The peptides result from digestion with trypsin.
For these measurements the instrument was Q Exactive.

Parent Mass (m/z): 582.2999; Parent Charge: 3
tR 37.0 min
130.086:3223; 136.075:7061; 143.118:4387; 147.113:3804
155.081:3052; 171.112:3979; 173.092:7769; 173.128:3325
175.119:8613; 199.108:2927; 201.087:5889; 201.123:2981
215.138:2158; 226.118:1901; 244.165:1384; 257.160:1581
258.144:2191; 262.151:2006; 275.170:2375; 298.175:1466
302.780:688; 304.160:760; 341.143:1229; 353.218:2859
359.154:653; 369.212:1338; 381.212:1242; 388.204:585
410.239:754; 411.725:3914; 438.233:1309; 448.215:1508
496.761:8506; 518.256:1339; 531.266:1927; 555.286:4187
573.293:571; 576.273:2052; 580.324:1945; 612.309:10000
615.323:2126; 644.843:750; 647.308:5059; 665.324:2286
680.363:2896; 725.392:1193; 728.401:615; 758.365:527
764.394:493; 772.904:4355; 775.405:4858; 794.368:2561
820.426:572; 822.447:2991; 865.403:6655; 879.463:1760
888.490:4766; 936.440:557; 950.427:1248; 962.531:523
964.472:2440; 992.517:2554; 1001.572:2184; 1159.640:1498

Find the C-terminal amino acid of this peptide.
Arginine, written R.

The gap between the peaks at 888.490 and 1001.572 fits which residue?
The two peaks differ by 113.082; this matches leucine or isoleucine (L/I), residue mass 113.084.

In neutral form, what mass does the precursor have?
From (m/z − 1.00728) × 3 we get 1743.878 Da.

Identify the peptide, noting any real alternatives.
#1 AEGQAQ[+0.9840]SAILKAQGESR - high

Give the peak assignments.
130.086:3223 none; 136.075:7061 none; 143.118:4387 none; 147.113:3804 none
155.081:3052 none; 171.112:3979 none; 173.092:7769 a2; 173.128:3325 none
175.119:8613 y1; 199.108:2927 none; 201.087:5889 b2; 201.123:2981 none
215.138:2158 none; 226.118:1901 none; 244.165:1384 none; 257.160:1581 none
258.144:2191 none; 262.151:2006 y2; 275.170:2375 none; 298.175:1466 none
302.780:688 none; 304.160:760 none; 341.143:1229 none; 353.218:2859 none
359.154:653 int(AQ[+0.9840]SA); 369.212:1338 none; 381.212:1242 none; 388.204:585 y7^2
410.239:754 none; 411.725:3914 none; 438.233:1309 none; 448.215:1508 y4
496.761:8506 none; 518.256:1339 none; 531.266:1927 none; 555.286:4187 none
573.293:571 none; 576.273:2052 y5; 580.324:1945 y11^2; 612.309:10000 none
615.323:2126 none; 644.843:750 y12^2; 647.308:5059 y6; 665.324:2286 none
680.363:2896 y13^2; 725.392:1193 none; 728.401:615 none; 758.365:527 none
764.394:493 y15-NH3^2; 772.904:4355 y15^2; 775.405:4858 y7; 794.368:2561 none
820.426:572 none; 822.447:2991 none; 865.403:6655 none; 879.463:1760 none
888.490:4766 y8; 936.440:557 none; 950.427:1248 none; 962.531:523 none
964.472:2440 none; 992.517:2554 none; 1001.572:2184 y9; 1159.640:1498 y11